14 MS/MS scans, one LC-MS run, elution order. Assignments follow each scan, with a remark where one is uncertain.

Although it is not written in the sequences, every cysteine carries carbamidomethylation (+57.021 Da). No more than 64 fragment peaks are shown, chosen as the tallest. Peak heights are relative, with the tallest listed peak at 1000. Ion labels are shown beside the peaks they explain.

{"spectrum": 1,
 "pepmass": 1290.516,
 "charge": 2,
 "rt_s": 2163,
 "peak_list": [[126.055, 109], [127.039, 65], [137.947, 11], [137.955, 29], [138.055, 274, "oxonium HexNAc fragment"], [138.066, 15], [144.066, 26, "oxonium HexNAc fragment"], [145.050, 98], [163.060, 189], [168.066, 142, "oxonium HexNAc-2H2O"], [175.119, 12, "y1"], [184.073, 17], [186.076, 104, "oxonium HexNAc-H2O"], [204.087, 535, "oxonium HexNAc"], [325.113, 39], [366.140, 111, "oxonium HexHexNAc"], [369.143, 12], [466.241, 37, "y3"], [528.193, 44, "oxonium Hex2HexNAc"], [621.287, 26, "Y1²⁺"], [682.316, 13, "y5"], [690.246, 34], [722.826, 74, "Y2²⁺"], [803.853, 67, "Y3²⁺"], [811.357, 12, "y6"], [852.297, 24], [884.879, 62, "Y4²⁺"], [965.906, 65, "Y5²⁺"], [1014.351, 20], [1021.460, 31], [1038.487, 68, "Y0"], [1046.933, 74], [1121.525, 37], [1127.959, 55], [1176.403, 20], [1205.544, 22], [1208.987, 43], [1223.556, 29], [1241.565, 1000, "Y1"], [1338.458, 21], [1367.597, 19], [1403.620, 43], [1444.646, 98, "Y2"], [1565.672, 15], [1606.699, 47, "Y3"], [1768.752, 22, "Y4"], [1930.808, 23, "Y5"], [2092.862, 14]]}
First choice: LN(+1540.53)ETDYQR picked at isotope +1
Confidence: fairly confident
PTMs: an N-glycan of composition HexNAc2Hex7 on N2; Bonds covered: 4 of 7

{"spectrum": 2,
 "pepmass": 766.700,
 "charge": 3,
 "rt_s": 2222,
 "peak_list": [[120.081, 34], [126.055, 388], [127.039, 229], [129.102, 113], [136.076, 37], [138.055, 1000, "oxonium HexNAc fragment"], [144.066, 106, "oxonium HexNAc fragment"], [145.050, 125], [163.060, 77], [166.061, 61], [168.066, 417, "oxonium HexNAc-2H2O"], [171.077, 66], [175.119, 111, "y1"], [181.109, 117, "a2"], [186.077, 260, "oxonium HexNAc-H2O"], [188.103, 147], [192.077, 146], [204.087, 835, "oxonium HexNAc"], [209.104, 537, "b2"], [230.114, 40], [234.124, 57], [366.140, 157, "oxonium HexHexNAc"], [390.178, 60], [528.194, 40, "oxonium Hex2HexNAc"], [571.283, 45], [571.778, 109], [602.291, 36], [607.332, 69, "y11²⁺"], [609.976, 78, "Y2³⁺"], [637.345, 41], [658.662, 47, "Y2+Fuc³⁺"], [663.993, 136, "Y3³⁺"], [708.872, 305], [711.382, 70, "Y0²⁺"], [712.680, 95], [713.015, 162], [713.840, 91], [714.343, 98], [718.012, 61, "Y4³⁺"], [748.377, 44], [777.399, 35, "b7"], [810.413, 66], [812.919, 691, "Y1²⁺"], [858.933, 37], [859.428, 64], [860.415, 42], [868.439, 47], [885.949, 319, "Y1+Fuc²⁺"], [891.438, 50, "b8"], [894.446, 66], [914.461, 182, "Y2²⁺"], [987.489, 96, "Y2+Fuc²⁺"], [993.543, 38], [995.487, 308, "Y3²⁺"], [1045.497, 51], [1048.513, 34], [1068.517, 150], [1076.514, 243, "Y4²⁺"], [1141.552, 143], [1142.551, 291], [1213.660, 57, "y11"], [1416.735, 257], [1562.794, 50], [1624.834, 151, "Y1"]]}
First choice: AHPDVEKN(+876.32)ATALR
Confidence: fairly confident
PTMs: an N-glycan of composition HexNAc2Hex2Fuc1 on N8; Bonds covered: 4 of 12

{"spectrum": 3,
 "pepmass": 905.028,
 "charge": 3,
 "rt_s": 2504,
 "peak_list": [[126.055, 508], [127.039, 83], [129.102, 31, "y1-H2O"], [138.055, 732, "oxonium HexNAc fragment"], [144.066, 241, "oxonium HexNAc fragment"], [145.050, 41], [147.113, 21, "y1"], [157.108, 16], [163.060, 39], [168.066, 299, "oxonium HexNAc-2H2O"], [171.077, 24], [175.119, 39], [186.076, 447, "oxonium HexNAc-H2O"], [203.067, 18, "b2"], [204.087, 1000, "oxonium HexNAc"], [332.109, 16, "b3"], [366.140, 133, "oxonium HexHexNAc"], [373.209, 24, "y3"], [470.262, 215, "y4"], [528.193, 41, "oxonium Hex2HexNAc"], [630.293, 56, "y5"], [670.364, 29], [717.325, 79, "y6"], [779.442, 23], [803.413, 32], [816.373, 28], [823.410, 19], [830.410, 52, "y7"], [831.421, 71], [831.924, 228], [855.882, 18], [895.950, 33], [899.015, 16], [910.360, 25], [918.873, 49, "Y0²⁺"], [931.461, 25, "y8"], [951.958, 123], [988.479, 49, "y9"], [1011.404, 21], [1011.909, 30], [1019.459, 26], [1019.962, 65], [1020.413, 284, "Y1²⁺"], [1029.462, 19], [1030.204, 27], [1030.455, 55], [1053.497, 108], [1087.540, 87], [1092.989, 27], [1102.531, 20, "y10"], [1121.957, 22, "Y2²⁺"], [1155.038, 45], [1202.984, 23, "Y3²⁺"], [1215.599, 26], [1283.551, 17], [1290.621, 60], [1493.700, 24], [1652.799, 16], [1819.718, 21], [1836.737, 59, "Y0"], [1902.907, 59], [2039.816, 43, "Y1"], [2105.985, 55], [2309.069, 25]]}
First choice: SDEENCNGTLSCPPEK with an N-glycan of about 876 Da, composition not settled
Confidence: fairly confident

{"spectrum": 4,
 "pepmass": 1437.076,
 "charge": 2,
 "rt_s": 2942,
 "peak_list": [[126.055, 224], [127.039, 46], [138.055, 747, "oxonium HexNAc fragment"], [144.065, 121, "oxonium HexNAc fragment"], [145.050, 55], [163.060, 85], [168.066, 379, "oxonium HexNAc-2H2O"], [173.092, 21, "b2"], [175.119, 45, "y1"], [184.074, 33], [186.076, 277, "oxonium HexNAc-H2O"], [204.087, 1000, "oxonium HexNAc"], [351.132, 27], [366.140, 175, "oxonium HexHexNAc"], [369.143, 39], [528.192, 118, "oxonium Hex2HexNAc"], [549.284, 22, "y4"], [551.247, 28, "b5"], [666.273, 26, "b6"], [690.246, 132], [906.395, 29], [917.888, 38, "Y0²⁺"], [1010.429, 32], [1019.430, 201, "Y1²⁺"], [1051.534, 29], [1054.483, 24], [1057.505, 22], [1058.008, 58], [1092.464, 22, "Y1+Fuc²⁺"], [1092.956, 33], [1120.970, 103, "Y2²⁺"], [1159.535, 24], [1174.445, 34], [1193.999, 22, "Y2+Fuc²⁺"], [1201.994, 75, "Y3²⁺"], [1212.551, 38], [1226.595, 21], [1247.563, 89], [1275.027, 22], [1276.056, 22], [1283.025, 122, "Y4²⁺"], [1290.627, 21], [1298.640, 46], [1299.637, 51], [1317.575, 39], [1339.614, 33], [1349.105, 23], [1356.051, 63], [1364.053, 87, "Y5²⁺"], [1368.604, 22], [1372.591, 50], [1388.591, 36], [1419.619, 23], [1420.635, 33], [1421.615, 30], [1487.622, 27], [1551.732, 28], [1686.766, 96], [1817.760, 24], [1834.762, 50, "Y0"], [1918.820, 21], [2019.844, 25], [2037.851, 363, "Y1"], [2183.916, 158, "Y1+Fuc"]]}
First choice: TATNYDCGTSTN(+1038.38)CTLR
Confidence: fairly confident
PTMs: an N-glycan of composition HexNAc2Hex3Fuc1 on N12; Bonds covered: 5 of 15

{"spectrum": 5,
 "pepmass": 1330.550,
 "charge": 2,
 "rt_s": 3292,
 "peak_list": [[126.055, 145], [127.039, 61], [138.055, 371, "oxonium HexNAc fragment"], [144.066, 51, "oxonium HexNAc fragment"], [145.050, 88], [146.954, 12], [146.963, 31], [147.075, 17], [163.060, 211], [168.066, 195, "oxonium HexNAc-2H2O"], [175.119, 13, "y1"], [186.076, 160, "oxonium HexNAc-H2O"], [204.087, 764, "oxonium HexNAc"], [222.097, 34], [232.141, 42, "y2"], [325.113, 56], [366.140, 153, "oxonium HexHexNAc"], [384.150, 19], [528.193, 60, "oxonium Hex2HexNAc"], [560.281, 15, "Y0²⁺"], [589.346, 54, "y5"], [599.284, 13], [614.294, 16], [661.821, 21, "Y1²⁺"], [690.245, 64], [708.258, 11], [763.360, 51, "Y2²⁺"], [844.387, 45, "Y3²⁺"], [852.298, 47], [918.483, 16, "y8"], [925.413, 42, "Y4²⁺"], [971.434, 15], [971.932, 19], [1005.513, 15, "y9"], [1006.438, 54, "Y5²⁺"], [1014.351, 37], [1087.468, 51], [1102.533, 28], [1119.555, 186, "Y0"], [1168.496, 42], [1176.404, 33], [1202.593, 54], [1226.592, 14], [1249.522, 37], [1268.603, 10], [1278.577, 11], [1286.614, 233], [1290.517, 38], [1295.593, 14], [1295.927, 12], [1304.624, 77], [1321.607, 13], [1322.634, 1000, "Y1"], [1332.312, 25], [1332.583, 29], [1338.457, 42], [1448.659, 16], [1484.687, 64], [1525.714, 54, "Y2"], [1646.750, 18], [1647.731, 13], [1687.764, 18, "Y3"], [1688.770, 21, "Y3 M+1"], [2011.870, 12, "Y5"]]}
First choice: N(+1540.53)SSNQPFIGR
Confidence: fairly confident
PTMs: an N-glycan of composition HexNAc2Hex7 on N1; Bonds covered: 5 of 9

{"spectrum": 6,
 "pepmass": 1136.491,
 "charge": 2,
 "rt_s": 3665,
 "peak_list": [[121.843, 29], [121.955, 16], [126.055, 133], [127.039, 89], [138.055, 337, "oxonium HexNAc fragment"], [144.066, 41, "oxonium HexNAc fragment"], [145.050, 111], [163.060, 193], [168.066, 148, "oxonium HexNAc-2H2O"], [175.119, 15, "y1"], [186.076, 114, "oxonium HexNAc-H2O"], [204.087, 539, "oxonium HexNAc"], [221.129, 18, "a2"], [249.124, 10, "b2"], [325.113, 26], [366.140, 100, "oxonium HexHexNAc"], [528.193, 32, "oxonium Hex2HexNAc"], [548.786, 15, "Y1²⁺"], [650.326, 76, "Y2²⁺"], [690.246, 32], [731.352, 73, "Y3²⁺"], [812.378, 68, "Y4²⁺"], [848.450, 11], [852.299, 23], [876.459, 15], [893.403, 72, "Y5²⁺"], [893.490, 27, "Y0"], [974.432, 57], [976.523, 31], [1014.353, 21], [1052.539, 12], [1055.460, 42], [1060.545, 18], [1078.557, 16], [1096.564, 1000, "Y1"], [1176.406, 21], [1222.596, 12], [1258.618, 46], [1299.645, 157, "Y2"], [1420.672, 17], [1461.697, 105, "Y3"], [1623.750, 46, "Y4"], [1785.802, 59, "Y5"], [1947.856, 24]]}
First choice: TFAAN(+1378.48)ITR
Confidence: fairly confident
PTMs: an N-glycan of composition HexNAc2Hex6 on N5; Bonds covered: 2 of 7

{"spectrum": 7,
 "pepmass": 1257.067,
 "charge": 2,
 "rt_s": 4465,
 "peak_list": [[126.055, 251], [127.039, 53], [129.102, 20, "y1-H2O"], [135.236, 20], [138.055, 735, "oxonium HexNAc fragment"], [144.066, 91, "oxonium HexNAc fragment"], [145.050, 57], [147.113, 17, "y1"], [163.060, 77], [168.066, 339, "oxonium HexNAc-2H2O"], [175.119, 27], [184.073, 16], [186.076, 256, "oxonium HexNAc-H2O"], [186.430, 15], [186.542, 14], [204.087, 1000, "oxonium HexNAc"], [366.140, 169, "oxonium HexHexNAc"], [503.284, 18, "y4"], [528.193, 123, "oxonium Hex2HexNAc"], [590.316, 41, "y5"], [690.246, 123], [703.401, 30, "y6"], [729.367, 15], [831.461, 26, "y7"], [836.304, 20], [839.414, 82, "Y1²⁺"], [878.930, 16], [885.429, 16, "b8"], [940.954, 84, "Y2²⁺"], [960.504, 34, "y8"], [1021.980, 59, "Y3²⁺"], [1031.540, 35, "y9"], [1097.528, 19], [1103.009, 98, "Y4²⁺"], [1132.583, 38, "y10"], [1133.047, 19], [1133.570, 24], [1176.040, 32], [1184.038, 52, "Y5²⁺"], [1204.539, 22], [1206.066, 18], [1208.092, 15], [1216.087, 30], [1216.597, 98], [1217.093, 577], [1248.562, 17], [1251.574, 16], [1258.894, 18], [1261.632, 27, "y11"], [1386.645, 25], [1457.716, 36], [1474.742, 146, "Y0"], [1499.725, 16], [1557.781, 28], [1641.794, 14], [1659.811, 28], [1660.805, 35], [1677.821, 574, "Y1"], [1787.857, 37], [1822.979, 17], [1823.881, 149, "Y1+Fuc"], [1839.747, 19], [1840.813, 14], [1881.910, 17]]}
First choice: VN(+1038.38)ETAEQLSNLEK
Confidence: fairly confident
PTMs: an N-glycan of composition HexNAc2Hex3Fuc1 on N2; Bonds covered: 9 of 12

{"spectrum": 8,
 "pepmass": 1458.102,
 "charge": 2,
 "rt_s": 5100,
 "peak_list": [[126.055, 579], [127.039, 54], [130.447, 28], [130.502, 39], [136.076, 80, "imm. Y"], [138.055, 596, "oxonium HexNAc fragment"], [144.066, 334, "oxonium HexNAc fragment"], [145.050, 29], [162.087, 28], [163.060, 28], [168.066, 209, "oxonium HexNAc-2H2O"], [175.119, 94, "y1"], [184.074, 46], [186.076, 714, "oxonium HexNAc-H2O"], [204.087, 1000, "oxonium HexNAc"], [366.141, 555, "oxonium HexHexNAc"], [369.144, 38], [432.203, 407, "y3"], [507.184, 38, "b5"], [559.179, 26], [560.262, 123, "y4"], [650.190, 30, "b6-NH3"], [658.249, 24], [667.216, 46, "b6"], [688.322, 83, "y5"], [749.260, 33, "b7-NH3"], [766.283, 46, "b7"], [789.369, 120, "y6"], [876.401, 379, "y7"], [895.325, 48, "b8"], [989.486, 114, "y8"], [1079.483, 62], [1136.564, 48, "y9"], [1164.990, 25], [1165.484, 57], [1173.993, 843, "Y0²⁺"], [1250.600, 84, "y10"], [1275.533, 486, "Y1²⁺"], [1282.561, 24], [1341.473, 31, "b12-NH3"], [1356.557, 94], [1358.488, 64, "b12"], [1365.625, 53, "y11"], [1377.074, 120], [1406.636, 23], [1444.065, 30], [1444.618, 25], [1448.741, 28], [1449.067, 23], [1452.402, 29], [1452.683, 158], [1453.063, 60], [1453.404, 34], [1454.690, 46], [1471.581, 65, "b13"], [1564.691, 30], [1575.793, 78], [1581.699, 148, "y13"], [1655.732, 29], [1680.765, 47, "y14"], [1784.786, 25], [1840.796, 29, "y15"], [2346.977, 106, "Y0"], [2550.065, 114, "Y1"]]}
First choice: DGYGNCVESDNFISTQQPCR plus O-linked sugar of composition HexNAc2Hex1 (+568.212 Da), site not determined
Confidence: fairly confident

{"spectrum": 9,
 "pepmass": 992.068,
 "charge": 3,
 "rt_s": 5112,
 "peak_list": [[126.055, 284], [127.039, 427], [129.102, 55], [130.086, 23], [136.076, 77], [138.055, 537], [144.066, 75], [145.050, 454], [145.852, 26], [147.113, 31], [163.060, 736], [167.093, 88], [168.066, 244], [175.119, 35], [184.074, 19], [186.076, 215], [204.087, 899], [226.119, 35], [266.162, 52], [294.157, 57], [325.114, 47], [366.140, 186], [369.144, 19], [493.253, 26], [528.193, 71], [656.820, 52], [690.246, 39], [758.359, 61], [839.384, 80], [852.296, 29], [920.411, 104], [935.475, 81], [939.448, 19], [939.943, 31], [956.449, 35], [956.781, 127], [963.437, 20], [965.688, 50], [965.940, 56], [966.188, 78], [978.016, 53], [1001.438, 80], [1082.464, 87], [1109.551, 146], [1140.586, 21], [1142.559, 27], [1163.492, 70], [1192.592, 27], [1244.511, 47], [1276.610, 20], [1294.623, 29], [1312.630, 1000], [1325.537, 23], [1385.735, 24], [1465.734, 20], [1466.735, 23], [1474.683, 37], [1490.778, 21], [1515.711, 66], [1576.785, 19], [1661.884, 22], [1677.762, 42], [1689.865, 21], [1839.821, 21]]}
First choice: not identified

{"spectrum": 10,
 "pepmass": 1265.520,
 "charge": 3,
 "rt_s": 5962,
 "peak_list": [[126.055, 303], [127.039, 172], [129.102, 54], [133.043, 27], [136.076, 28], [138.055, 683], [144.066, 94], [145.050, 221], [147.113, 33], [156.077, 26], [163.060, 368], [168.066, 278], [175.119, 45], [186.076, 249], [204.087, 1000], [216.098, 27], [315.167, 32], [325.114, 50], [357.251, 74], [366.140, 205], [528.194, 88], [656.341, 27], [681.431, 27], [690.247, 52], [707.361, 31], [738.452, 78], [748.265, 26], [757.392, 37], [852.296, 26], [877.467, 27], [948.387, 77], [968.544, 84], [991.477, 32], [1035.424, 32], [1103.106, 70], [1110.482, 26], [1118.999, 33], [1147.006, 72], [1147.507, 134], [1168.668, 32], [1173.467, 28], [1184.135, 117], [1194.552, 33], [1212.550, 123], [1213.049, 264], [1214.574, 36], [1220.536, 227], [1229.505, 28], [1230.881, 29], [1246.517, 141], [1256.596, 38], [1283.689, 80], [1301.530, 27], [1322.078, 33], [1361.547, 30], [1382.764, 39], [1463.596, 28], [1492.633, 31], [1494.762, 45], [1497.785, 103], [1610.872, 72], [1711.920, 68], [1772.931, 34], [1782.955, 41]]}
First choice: no confident match

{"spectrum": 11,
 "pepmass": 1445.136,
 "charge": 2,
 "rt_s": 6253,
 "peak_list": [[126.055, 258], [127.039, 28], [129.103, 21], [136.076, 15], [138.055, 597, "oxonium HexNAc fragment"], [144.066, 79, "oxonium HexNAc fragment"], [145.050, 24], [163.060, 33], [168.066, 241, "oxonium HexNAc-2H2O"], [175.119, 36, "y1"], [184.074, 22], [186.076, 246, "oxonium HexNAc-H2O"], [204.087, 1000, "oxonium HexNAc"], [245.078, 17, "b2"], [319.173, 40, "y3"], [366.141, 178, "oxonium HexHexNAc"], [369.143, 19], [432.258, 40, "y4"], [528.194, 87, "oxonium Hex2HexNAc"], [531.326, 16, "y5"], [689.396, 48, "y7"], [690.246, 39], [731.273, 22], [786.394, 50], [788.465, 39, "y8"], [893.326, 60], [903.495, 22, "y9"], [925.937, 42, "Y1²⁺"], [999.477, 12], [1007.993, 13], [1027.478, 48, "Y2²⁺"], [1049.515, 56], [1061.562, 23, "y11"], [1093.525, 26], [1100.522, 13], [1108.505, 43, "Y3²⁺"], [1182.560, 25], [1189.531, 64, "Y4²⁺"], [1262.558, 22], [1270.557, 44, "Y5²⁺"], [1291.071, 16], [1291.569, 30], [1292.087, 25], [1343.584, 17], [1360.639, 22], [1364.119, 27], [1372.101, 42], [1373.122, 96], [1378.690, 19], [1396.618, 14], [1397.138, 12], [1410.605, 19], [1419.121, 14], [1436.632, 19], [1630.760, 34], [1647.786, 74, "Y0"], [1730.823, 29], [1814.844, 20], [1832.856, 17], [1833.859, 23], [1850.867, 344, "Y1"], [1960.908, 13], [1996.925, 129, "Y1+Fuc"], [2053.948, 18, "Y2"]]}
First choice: DELDNGTDVSAVLGSR carrying about 1241 Da of N-glycan of unsettled composition
Confidence: fairly confident

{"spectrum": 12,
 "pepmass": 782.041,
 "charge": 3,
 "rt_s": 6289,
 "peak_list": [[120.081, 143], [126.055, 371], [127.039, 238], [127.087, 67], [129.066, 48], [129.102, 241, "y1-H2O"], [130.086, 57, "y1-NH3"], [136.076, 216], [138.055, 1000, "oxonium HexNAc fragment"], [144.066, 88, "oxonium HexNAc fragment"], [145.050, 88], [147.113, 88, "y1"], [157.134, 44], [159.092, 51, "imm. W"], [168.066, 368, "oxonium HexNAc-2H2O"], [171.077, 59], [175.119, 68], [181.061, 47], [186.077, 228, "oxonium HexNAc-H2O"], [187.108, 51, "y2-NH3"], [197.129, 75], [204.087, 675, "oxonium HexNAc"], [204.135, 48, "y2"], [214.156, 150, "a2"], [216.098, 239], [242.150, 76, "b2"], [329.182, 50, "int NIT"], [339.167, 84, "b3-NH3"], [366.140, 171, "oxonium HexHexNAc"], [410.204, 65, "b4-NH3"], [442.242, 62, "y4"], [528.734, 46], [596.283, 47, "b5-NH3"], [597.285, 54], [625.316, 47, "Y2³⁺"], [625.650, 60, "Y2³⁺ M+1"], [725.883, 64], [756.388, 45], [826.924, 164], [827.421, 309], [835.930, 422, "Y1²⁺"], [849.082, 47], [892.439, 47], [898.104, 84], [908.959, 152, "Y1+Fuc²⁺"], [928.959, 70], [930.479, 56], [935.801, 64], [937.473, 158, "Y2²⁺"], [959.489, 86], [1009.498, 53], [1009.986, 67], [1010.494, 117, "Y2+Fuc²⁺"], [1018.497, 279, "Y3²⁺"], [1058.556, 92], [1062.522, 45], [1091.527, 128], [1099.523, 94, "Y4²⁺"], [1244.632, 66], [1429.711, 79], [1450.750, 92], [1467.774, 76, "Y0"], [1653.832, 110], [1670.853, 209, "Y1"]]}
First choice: QINAWVSNITHGK plus an N-glycan near 876 Da; its composition is open
Confidence: fairly confident

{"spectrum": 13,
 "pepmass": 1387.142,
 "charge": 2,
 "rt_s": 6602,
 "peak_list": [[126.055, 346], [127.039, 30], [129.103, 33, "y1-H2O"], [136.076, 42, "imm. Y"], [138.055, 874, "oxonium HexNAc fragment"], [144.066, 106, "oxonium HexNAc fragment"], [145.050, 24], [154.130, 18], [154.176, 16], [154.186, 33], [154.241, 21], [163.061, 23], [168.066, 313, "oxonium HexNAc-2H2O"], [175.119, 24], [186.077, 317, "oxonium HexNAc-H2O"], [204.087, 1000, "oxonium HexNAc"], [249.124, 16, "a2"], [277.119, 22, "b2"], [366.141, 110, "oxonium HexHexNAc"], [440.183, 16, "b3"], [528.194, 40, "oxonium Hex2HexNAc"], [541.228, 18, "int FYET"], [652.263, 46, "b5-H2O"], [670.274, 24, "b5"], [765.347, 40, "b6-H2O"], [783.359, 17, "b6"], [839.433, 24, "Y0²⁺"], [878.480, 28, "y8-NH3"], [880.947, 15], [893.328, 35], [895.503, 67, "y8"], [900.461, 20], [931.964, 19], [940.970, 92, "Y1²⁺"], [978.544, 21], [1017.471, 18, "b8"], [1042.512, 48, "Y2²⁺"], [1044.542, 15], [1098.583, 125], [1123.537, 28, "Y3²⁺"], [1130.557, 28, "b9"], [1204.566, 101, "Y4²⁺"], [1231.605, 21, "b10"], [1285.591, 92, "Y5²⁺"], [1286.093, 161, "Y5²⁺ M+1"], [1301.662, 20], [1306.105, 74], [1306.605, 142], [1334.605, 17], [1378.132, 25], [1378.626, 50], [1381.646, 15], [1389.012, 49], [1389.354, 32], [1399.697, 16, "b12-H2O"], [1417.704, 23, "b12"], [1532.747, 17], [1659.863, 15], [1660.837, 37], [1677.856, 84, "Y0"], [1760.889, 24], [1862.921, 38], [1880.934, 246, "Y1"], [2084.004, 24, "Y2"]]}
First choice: EFYETIPHLTSVNK plus an N-glycan near 1095 Da; its composition is open
Confidence: fairly confident

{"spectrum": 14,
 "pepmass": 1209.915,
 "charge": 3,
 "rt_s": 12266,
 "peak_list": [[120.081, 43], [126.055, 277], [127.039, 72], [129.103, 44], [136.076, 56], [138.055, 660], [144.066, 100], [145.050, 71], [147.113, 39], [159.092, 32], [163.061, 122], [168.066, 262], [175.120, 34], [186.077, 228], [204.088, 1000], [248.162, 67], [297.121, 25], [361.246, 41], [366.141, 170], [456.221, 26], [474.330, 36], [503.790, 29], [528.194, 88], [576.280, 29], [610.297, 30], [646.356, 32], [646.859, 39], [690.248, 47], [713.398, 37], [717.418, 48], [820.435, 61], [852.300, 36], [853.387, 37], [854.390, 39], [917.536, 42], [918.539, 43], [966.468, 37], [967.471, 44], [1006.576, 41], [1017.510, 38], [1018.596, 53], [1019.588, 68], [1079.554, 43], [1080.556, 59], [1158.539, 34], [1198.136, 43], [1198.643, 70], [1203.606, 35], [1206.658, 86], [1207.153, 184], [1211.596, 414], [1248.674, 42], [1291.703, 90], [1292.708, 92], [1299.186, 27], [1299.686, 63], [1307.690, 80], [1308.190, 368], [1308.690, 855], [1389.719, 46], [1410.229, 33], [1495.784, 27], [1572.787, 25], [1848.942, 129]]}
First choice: unassigned

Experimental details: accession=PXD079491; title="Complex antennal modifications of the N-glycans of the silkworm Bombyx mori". The sample was taken from Bombyx mori. The study characterises the N-glycome and N-glycoproteome of the silkworm Bombyx mori larvae and pupae, including virus-susceptible and virus-resistant strains, and finds glucuronylated and phosphorylcholine-modified glycans. The deposited run is a HILIC-enriched tryptic glycopeptide sample used to identify which proteins carry these glycans. Protein cleavage by trypsin. MS/MS on Q Exactive HF, fragmentation by HCD.